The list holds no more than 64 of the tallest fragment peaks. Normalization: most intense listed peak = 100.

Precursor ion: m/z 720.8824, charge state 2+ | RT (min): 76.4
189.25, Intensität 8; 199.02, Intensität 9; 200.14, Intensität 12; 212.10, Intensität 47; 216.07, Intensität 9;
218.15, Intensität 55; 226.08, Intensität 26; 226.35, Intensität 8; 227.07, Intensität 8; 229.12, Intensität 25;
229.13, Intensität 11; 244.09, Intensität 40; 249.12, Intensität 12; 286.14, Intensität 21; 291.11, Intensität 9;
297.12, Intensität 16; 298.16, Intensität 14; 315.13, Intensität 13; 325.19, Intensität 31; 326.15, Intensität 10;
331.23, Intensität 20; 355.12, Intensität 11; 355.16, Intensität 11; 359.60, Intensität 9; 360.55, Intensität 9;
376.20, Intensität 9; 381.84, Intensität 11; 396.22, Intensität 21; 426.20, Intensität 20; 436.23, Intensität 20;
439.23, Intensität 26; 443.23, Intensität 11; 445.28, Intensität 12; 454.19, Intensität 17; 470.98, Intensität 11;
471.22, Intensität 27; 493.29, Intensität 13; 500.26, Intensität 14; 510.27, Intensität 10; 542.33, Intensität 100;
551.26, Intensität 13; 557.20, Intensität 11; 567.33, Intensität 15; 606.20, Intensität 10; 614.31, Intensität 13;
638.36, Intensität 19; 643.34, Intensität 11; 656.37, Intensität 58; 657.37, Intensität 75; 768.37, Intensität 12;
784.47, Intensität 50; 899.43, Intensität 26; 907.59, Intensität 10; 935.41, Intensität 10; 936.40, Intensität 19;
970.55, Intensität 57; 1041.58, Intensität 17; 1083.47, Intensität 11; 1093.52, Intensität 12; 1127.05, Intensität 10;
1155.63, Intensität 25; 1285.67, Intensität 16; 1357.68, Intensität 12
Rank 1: GVENAWKNPNLAK (0.99)
Mods: none
Theoretical neutral mass: 1439.7521 Da
Mass error: -1.3 ppm
Bond coverage: 9 of 12
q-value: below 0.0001
From protein: C-type cytochrome, putative (CT0188, Q8KFY2)
Location: 91-103
Organism: Chlorobaculum tepidum
What each peak is: 218.15 -> y2; 331.23 -> y3; 445.28 -> y4; 542.33 -> y5; 656.37 -> y6; 784.47 -> y7; 970.55 -> y8; 1041.58 -> y9; 1155.63 -> y10; 286.14 -> b3; 471.22 -> b5; 899.43 -> b8; 200.14 -> y2-18; 454.19 -> b5-17; 768.37 -> b7-17; 443.23 -> a5; 297.12 -> int ENA-18; 315.13 -> int ENA; 325.19 -> int PNL; 326.15 -> int NPN; 396.22 -> int PNLA; 439.23 -> int NPNL; 500.26 -> int NAWK

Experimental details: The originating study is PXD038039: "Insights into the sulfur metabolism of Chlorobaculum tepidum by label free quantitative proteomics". Organism of origin: Chlorobaculum tepidum TLS. Sample conditions: material: whole cell lysate; time: 40 hours post incubation. Protein digestion was performed with trypsin. For these spectra the fragmentation method was HCD.